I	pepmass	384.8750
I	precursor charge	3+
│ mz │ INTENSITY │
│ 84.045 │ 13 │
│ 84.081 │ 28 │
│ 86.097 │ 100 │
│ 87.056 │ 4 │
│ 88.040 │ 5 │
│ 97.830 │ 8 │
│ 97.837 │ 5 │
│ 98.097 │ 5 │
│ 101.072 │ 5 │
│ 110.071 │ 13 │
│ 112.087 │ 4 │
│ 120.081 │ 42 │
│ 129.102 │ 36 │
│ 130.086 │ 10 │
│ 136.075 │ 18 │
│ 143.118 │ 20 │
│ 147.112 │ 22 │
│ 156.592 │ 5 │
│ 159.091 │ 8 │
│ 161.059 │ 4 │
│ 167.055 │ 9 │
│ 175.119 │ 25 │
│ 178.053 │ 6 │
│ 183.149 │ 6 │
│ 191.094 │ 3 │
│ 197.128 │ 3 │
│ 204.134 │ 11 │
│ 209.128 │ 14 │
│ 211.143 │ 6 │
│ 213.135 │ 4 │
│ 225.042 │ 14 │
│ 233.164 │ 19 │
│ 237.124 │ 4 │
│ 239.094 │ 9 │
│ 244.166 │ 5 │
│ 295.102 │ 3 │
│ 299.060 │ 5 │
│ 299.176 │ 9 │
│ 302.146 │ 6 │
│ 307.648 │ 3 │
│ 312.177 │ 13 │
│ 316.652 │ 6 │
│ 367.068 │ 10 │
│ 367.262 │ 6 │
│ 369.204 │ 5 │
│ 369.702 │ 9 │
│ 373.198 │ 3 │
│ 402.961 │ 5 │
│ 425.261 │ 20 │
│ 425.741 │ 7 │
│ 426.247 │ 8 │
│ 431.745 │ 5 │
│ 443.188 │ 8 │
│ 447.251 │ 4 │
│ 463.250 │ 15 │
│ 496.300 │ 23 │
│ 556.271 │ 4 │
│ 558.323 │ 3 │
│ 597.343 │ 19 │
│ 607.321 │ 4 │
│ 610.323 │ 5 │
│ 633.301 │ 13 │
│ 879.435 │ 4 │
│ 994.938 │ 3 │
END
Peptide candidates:
1) [+27.9949]-NKDGLTALHR [0.80]
2) NK[+27.9949]DGLTALHR [0.05]
Precursor neutral mass: 1151.603 Da
Fragment assignments (first sequence): 84.081 [K-NH3 immonium], 86.097 [L/I immonium], 87.056 [N immonium], 88.040 [D immonium], 110.071 [H immonium], 112.087 [R-NH3 immonium], 136.075 [b2++], 156.592 [y2++], 175.119 [y1], 213.135 [y3++], 299.176 [y5++], 312.177 [y2], 425.261 [y3], 443.188 [b4], 496.300 [y4], 556.271 [b5], 597.343 [y5]

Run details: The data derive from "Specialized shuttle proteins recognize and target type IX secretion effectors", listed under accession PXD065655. The sample material stems from Flavobacterium johnsoniae. Sample details: strain: CJ1827 (streptomycin-resistant derivative of ATCC 17061); material: cell lysate; medium: Casitone Yeast Extract (CYE); extract: anti-GFP co-immunoprecipitation after DSSO cross-linking. For digestion, trypsin was used. Acquisition instrument: Q Exactive Plus. The software merged each recognised isotope cluster into one peak at charge 1.